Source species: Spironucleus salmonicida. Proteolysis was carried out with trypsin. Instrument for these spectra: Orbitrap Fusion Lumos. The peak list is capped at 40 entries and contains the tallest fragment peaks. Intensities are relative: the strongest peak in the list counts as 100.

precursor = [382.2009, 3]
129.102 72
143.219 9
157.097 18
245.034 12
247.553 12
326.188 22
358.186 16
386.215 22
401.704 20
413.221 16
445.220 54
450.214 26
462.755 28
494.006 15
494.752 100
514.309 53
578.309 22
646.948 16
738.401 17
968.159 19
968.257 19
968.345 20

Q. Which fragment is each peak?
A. 494.75: y8 2+, 129.10: a2, 445.22: y7 2+, 514.31: y4-CH4SO, 462.76: y8-CH4SO 2+, 450.21: y3, 326.19: y5-CH4SO 2+, 578.31: y4, 386.22: y3-CH4SO, 401.70: y6 2+, 157.10: b2, 738.40: y6-CH4SO, 413.22: y7-CH4SO 2+, 358.19: y5 2+

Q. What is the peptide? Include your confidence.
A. GVVSSHKM[Oxidation]QR, near certain, 99%

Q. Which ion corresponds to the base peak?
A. Assignment for m/z 494.752: y8 2+, i.e. the last 8 residues (VSSHKMQR), charge 2+.

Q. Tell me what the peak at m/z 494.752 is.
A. m/z 494.752 is assigned as y8 2+, that is, the last 8 residues (VSSHKMQR), charge 2+.

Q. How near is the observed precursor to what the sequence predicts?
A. That is an error of -0.9 ppm, since the calculated m/z is 382.2012.

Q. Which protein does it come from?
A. Small ribosomal subunit protein uS17 (SS50377_18493, V6LN95), residues 69 to 78.